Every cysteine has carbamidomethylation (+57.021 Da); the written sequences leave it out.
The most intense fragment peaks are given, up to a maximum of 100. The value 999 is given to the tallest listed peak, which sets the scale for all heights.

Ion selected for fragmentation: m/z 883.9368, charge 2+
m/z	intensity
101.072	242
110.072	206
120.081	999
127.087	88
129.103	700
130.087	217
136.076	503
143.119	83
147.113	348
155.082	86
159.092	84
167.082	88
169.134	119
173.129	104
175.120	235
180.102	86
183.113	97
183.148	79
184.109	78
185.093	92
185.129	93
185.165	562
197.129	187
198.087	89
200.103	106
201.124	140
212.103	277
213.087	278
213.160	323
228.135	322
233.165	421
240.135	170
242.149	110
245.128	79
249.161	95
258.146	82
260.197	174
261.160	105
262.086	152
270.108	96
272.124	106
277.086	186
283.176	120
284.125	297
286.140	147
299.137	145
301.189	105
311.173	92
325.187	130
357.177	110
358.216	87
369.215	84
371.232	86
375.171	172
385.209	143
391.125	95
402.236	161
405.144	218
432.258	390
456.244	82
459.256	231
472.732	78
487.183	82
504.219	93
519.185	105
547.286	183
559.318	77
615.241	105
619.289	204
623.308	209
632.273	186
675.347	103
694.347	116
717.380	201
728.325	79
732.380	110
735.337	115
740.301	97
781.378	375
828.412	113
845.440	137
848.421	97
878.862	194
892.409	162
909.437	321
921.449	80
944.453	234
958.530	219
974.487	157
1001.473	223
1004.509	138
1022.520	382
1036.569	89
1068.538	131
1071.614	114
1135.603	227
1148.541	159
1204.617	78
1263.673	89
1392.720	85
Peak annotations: Q immonium at 101.07 | y1-H2O at 129.10 | y1-NH3 at 130.09 | y1 at 147.11 | b2 at 228.14 | y2 at 260.20 | b3-CH4SO at 311.17 | y3-H2O at 371.23 | b3 at 375.17 | int. M(+15.99)EQ at 405.14 | b4-NH3 at 487.18 | int. NM(+15.99)EQ at 519.19 | b5-NH3 at 615.24 | y5 at 623.31 | b5 at 632.27 | y6 at 694.35 | y7-CH4SO at 717.38 | b6-NH3 at 728.33 | y7 at 781.38 | y8-CH4SO at 845.44 | y8-NH3 at 892.41 | y8 at 909.44 | y9-CH4SO at 958.53 | y9-H2O at 1004.51 | y9 at 1022.52 | y10-CH4SO at 1071.61 | y10 at 1135.60 | y11 at 1263.67 | y12 at 1392.72
Putative peptide: LNM(+15.99)EQLLQSASM(+15.99)ELK (very high)
PTMs: oxidation on M3 and oxidation on M12
Formula: C73H127N19O27S2
Calculated monoisotopic mass: 1765.8590 Da
Matched intensity: 34%
Cleavages seen: 11 of 14
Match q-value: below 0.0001
Order taken from the database: L1-N2, S11-E13

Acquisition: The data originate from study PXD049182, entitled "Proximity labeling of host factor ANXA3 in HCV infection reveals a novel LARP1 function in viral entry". Experimental condition: organism: Homo sapiens; hepatitis C virus; strain: Huh7.5; material: cell lysate streptavidin pull-down; extract: biotinylated proteins, streptavidin enrichment, in-gel trypsin digest. Cleavage enzyme: trypsin. The spectra come from Q Exactive, and fragmentation was by HCD.